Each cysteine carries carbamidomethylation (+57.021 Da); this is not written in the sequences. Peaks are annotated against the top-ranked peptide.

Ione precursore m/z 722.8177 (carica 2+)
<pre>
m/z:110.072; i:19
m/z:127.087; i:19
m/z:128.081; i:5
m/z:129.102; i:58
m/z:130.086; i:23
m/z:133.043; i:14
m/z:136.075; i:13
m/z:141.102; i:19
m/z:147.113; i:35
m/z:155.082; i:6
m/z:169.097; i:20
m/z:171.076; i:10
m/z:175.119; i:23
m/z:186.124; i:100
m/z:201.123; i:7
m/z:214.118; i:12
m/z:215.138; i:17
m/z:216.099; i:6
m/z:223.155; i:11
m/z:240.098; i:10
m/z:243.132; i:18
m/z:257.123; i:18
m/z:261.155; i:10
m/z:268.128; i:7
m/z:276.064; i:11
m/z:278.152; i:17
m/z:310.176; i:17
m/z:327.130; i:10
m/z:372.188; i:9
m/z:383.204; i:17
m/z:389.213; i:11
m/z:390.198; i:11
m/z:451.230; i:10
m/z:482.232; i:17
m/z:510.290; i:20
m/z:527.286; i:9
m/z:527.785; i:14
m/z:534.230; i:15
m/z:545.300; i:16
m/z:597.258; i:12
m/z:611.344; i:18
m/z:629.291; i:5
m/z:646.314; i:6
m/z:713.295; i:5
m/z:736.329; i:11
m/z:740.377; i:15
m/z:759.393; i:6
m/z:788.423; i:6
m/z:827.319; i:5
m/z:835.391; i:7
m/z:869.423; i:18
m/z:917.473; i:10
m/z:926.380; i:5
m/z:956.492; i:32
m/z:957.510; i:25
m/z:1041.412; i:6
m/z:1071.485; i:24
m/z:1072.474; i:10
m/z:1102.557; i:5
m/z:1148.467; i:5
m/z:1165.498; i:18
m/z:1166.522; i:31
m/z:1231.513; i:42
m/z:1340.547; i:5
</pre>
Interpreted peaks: y1 +K 147.113 | y2 +Y 310.176 | y4 +SL 510.290 | y5 +T 611.344 | y6 +E 740.377 | y7 +E 869.423 | y9 +DS 1071.485 | y10 +C 1231.513 | b2 +NV 214.118 | y1-H2O 129.102 | y1-NH3 130.086 | a2 186.124 | imm C(cam) 133.043 | imm Y 136.075
First choice: NVCDSEETSLYK, 0.99
Modified residues: only the fixed ones | Molecular formula: C59H93N15O25S | Calculated monoisotopic mass: 1443.6188 Da | Mass error: +1.4 ppm | Share of listed intensity explained: 40% | Bond coverage: 8 of 11 | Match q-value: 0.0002 | Precursor neutral mass: 1443.621 Da

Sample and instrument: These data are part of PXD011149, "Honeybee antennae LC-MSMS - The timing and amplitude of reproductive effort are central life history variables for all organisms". This one is from Apis mellifera. The protease used was trypsin. Measurements were performed with Q Exactive as the instrument.